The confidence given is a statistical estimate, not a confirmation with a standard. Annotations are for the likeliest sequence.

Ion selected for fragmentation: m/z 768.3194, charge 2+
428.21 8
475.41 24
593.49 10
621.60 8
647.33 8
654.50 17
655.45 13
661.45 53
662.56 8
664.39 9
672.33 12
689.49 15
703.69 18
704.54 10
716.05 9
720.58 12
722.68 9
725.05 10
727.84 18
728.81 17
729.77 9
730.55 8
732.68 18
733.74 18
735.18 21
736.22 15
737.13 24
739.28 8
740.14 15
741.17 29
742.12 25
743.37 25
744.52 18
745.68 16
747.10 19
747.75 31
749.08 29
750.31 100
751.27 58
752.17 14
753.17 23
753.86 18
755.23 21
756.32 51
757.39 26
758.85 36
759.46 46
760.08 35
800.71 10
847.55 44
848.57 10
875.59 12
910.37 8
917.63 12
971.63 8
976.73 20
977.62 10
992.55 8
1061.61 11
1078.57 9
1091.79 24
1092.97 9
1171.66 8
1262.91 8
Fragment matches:
475.41 → y5+
661.45 → y7+ +GE
847.55 → y8+ +W
875.59 → b8+
1061.61 → b10+ +GE
428.21 → b5-NH3+
672.33 → b7-NH3+
1171.66 → b12-H2O+
689.49 → y13++ or b7+
759.46 → p-H2O++
662.56 → y7+ iso1
848.57 → y8+ iso1
Likeliest peptide: ASDGNDEWGEGAAEK
Estimated confidence: very high
Close rivals: nothing close
Molecular formula: C62H90N18O28
Theoretical neutral mass: 1534.6172 Da
Share of listed intensity explained: 20%
Bonds covered: 3 of 14
Residues whose order the peaks leave open: A1-E7, G9-E10, G11-K15

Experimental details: Taxonomy: Selaginella moellendorffii. Sample conditions: run type: fraction series; material: green tissue; extract: native protein extract, size exclusion chromatography; fraction: SEC fraction 20. The enzyme used for digestion was trypsin. The mass spectrometer was Orbitrap Fusion Lumos. Fragments were measured at unit resolution, so match them within 0.5 m/z.